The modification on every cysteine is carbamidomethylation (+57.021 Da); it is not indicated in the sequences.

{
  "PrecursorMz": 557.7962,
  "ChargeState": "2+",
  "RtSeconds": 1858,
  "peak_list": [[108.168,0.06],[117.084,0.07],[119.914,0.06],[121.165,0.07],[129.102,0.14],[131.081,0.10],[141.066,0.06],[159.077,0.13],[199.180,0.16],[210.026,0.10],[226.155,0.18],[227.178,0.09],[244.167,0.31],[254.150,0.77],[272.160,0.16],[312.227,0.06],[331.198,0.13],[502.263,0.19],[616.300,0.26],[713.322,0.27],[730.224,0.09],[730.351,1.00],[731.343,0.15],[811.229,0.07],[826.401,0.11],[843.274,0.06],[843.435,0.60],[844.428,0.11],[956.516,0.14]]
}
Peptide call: GTLLNNGNSPK
How sure: firm
Mods: none
Calculated mass: 1113.5778 Da
Bonds covered: 7 of 10
Precursor neutral mass: 1113.578 Da
Specificity: one end was not made by the enzyme
Marked peaks:
- y1-H2O, 129.102
- a2, 131.081
- b2-H2O, 141.066
- b2, 159.077
- int. LL-CO, 199.180
- y2-H2O, 226.155
- int. LL, 227.178
- y2, 244.167
- b3-H2O, 254.150
- b3, 272.160
- y3, 331.198
- y5, 502.263
- y6, 616.300
- y7-NH3, 713.322
- y7, 730.351
- y8-NH3, 826.401
- y8, 843.435
- y9, 956.516

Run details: Cleavage enzyme: trypsin. Instrument: Q Exactive (fragmentation by HCD).